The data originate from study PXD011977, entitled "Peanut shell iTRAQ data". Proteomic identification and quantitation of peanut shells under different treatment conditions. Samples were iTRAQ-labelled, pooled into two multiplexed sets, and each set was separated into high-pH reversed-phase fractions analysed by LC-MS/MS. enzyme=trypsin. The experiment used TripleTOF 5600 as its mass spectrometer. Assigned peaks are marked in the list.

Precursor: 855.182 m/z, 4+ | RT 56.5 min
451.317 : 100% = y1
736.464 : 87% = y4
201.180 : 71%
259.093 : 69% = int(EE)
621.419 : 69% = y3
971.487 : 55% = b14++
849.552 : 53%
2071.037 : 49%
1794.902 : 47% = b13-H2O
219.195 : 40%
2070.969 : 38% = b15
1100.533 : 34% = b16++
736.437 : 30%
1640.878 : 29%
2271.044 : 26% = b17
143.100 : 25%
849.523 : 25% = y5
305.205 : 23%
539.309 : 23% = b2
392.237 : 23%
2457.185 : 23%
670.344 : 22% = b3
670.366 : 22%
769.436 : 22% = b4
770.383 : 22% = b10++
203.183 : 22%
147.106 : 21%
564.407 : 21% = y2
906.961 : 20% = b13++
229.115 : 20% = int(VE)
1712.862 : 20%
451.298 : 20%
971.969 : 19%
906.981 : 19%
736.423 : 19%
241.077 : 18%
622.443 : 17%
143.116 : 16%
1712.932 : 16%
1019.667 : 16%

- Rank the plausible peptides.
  {"(+304.21)-SFMVEVQREETATEEEAQGIIDGLK(+304.21)": "99%"}

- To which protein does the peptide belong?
  Phosphoinositide phospholipase C (Ahy_A10g049788, A0A445B7X5), residues 47 to 71; the same sequence is also encoded elsewhere (other genes: 1).

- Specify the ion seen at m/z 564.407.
  The ion observed at m/z 564.407 is y2. It represents the last 2 residues (LK), charge 1+.

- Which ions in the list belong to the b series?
  b2, b3, b4, b10, b13, b14, b15, b16 and b17.